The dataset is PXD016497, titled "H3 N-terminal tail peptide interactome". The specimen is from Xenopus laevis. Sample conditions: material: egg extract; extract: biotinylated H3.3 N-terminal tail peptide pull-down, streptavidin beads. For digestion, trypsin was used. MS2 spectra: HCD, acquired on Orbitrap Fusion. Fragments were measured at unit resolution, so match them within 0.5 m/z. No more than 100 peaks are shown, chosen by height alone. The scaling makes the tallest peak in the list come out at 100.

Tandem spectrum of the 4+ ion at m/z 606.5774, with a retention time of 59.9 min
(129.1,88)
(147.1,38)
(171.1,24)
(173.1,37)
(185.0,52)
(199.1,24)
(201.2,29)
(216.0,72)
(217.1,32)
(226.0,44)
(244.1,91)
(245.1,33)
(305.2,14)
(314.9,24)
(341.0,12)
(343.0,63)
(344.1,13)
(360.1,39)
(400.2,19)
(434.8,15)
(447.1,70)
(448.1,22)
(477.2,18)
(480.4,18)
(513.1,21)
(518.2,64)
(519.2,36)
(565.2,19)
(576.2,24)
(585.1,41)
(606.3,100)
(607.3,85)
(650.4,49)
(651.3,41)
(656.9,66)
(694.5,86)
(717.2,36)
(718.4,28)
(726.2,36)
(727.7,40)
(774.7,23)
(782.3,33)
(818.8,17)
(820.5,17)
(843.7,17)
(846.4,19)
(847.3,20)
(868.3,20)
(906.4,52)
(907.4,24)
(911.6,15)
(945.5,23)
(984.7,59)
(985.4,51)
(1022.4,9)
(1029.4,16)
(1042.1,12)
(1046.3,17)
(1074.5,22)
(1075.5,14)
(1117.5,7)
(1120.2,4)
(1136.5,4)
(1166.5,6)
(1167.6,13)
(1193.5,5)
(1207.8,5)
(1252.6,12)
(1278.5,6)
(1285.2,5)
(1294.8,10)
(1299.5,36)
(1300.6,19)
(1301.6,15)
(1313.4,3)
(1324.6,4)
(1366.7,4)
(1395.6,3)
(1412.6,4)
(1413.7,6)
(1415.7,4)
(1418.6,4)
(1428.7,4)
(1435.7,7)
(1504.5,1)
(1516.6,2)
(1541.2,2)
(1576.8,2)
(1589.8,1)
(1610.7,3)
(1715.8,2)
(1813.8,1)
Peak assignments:
| m/z | ion |
|---|---|
| 360.1 | y4 |
| 447.1 | y5 +S |
| 518.2 | y6 +A |
| 717.2 | y8 +AQ |
| 846.4 | y9 +E |
| 945.5 | y10 +V |
| 1074.5 | y11 +E |
| 1299.5 | y13 +PK |
| 650.4 | y13^2 |
| 1412.6 | y14 +L |
| 820.5 | y16^2 +VK |
| 906.4 | y18^2 +GD |
| 984.7 | y20^2 +GV |
| 656.9 | y20^3 |
| 694.5 | y21^3 +L |
| 727.7 | y22^3 +V |
| 244.1 | b2 +NE |
| 343.0 | b3 +V |
| 513.1 | b5 +LG |
| 1395.6 | y14-NH3 |
| 226.0 | b2-H2O |
| 216.0 | a2 |
| 448.1 | y5 isotope |
| 1075.5 | y11 isotope |
| 1300.6 | y13 isotope |
Likeliest peptide: NEVLGVGDVKLPKEVEAQASGAGR
P(correct): 0.99
Mods: none
Precursor error: -0.5 ppm
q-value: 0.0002
Protein: Testin (tes, Q7ZXE9)
Residues: 184-207